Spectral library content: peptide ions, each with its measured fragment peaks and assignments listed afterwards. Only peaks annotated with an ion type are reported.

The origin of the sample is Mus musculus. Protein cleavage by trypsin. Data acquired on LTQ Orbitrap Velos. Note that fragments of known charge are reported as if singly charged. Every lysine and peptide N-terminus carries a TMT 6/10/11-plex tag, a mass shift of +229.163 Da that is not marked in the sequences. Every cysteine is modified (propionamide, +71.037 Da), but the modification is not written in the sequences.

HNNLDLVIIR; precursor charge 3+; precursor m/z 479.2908
1. (110.071 40) (immonium H)
2. (158.093 20) (y(1)-17)
3. (175.119 240) (y(1))
4. (184.118 32) (b(1)(2+))
5. (185.165 62) (int(LV-28))
6. (199.179 22) (int(II-28))
7. (200.139 25) (int(NL-28))
8. (201.124 46) (int(LD-28))
9. (213.160 59) (int(LV))
10. (227.177 28) (int(II))
11. (228.134 17) (int(NL))
12. (229.093 30) (int(NN))
13. (229.118 59) (int(LD))
14. (230.170 82) (tag ion)
15. (271.176 106) (y(2)-17)
16. (288.203 109) (y(2))
17. (326.243 17) (int(LVI))
18. (328.187 68) (int(DLV))
19. (339.235 34) (a(1))
20. (346.190 19) (b(4)-17(2+))
21. (367.229 311) (b(1))
22. (384.260 68) (y(3)-17)
23. (401.288 495) (y(3))
24. (441.268 26) (int(LDLV))
25. (460.245 21) (b(6)-17(2+))
26. (468.760 20) (b(6)(2+))
27. (481.273 407) (b(2))
28. (500.356 561) (y(4))
29. (567.321 298) (a(3))
30. (578.289 125) (b(3)-17)
31. (595.315 999) (b(3))
32. (613.440 562) (y(5))
33. (680.404 70) (a(4))
34. (708.399 57) (b(4))
35. (710.452 32) (y(6)-18)
36. (728.468 943) (y(6))
37. (806.400 280) (b(5)-17)
38. (823.427 539) (b(5))
39. (841.550 144) (y(7))
40. (936.514 32) (b(6))
41. (955.597 22) (y(8))
Confidence in the match: 99%

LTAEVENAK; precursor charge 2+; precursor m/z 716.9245
1. (230.172 429) (tag ion)
2. (315.263 111) (a(1))
3. (343.257 143) (b(1))
4. (376.278 130) (y(1))
5. (444.305 101) (b(2))
6. (447.316 69) (y(2))
7. (515.343 60) (b(3))
8. (561.363 104) (y(3))
9. (644.388 202) (b(4))
10. (690.406 102) (y(4))
11. (743.458 41) (b(5))
12. (789.478 84) (y(5))
13. (872.502 94) (b(6))
14. (918.513 64) (y(6))
15. (958.551 24) (a(7))
16. (986.553 88) (b(7))
17. (989.556 50) (y(7))
18. (1057.576 47) (b(8))
19. (1090.604 127) (y(8))
20. (1432.856 999) (p)
Confidence in the match: 99%